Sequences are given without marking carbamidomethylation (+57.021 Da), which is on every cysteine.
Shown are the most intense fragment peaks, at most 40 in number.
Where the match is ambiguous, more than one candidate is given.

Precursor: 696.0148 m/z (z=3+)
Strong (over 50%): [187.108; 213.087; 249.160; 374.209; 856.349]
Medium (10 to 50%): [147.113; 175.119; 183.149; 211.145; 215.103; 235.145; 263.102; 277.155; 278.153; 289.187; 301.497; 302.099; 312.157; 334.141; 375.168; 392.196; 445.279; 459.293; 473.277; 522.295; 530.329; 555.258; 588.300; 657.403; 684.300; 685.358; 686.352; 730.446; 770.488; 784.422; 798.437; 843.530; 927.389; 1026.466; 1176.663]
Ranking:
1) YLPDVPIYVVAGDEYNMK	0.99
Calculated monoisotopic mass: 2085.0129 Da
Share of listed intensity explained: 75%
Bond coverage: 13 of 17
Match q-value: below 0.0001
From protein: 2-C-methyl-D-erythritol 4-phosphate cytidylyltransferase (ispD, A0ABY6I547)
Protein positions: 213-230
Precursor neutral mass: 2085.023 Da
Order not fixed by the main ion series: Y1-L2, D4-V5, Y8-V9, G12-D13
Peak annotations:
y1+: 147.113
y2+: 278.153
y3+: 392.196
y4+: 555.258
y5+: 684.300
y7+: 856.349
y8+: 927.389
y9+: 1026.466
b2+: 277.155
b3+: 374.209
b5+: 588.300
b6+: 685.358
b7+: 798.437
y3-NH3+: 375.168
y5-NH3++: 334.141
a2+: 249.160
internal LP-CO: 183.149
internal DV-CO: 187.108
internal LP: 211.145
internal PD: 213.087
internal DV: 215.103
internal GDE: 302.099
internal PDV: 312.157
internal VPIY: 473.277
internal PDVPI: 522.295

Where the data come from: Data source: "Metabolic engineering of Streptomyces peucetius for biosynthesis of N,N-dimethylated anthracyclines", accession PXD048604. Sample from Streptomyces peucetius subsp. caesius. Enzymatic digestion was performed using trypsin. The peptide ions were fragmented by HCD; the mass spectrometer was Q Exactive HF.